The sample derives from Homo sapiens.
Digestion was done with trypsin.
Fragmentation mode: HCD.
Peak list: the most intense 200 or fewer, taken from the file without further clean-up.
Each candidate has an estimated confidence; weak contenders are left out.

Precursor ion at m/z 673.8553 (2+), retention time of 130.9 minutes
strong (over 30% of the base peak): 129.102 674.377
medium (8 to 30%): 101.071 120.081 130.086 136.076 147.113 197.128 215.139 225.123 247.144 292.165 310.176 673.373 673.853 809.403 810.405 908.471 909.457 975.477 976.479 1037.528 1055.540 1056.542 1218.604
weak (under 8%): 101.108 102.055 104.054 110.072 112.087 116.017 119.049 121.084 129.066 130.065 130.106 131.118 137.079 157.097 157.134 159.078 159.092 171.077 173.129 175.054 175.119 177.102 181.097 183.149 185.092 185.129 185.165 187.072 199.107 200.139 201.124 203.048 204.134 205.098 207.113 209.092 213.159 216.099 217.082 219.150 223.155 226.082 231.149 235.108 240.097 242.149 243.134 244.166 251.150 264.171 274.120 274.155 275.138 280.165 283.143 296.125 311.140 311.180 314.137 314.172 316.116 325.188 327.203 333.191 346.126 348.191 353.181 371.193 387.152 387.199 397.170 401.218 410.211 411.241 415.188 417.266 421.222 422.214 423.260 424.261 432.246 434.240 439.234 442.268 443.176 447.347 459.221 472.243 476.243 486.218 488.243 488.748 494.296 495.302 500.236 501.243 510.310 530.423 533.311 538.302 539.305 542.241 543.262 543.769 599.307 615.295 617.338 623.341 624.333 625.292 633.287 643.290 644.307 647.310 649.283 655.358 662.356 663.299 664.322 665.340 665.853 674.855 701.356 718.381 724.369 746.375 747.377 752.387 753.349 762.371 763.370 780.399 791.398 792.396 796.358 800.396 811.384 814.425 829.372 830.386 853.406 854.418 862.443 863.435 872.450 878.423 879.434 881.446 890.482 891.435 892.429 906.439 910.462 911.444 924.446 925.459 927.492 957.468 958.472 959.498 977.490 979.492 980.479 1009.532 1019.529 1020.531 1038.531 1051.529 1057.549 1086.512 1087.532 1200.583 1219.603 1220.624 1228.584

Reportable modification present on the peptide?
Negative.

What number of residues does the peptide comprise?
The peptide is 11 residues long.

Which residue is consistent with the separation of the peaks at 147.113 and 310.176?
The gap is 163.063, which matches tyrosine (Y), residue mass 163.063.

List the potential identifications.
KYFVGEEALYK - 0.99

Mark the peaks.
147.113 -> y_1; 310.176 -> y_2; 423.260 -> y_3; 494.296 -> y_4; 623.341 -> y_5; 752.387 -> y_6; 809.403 -> y_7; 908.471 -> y_8; 1055.540 -> y_9; 1218.604 -> y_10; 292.165 -> b_2; 439.234 -> b_3; 538.302 -> b_4; 724.369 -> b_6; 853.406 -> b_7; 924.446 -> b_8; 1037.528 -> b_9; 1200.583 -> b_10; 129.102 -> y_1-H2O; 130.086 -> y_1-NH3; 791.398 -> y_7-H2O; 274.155 -> b_2-H2O; 275.138 -> b_2-NH3; 421.222 -> b_3-H2O; 906.439 -> b_8-H2O; 101.108 -> a_1; 264.171 -> a_2; 411.241 -> a_3; 510.310 -> a_4; 1009.532 -> a_9; 665.340 -> p-NH3 2+; 673.853 -> p 2+; 314.172 -> internal EAL; 316.116 -> internal GEE; 348.191 -> internal ALY; 387.152 -> internal GEEA; 102.055 -> imm. E; 120.081 -> imm. F; 136.076 -> imm. Y; 121.084 -> imm. F isotope; 130.106 -> y_1-H2O isotope; 137.079 -> imm. Y isotope; 311.180 -> y_2 isotope; 424.261 -> y_3 isotope; 495.302 -> y_4 isotope; 539.305 -> b_4 isotope; 792.396 -> y_7-H2O isotope; 810.405 -> y_7 isotope; 1038.531 -> b_9 isotope; 1056.542 -> y_9 isotope; 1057.549 -> y_9 2nd isotope; 1219.603 -> y_10 isotope

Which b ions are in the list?
b2, b3, b4, b6, b7, b8, b9 and b10.

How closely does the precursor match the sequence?
The error is +3.1 ppm, given a calculated m/z of 673.8532.

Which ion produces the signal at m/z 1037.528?
m/z 1037.528 is due to b_9, that is, the first 9 residues (KYFVGEEAL), charge 1+.